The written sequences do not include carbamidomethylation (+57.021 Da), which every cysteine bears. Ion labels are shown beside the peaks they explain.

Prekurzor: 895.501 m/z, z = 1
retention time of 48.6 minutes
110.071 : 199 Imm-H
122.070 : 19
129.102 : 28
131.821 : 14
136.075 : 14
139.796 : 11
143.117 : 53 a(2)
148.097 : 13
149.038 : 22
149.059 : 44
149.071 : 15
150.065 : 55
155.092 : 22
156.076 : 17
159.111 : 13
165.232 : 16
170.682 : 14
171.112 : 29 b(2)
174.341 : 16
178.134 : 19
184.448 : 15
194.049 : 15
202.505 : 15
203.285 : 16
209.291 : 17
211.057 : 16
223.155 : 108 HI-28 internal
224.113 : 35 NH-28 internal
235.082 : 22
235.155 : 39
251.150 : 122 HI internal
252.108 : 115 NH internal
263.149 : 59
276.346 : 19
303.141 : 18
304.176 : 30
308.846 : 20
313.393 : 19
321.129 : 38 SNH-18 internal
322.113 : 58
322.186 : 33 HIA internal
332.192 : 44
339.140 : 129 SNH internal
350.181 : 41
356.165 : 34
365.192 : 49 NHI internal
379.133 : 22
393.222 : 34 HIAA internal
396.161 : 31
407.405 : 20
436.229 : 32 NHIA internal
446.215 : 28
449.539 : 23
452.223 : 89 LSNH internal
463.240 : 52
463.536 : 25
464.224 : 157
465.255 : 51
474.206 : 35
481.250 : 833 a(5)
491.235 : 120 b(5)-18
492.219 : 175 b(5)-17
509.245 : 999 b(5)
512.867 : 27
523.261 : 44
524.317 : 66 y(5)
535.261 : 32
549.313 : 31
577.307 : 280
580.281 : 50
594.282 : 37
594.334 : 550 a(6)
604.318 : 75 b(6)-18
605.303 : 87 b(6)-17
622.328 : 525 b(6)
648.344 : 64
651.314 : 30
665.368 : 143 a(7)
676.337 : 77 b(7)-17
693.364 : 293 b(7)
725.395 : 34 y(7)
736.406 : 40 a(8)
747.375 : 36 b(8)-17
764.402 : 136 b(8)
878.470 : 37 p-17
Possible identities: {"GLSNHIAAL": "99%"}
Elemental formula: C39H66N12O12
Calculated mass: 894.4923 Da
Matched intensity: 74%
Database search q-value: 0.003
Source protein: ATPase family AAA domain-containing protein 2 (ATAD2, Q6PL18)
Protein positions: 430-438
Neutral mass: 894.494 Da
Order not shown by the fragments: G1-L2, S3-N4

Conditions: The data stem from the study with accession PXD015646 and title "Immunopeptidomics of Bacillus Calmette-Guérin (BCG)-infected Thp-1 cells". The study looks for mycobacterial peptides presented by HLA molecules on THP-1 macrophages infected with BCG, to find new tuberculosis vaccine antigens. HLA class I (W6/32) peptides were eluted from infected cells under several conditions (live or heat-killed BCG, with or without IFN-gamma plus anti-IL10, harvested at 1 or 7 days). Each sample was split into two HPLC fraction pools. Conditions of this sample: organism: Homo sapiens infected with Mycobacterium bovis BCG; strain: THP-1; material: macrophage-like cells (PMA-differentiated); treatment: infection with BCG-GFP; extract: HLA class I-bound peptides (W6/32 immunoprecipitation); fraction: pooled odd HPLC fractions. Data were acquired on peptides that had not been treated with a protease. Data were collected on Orbitrap Fusion Lumos.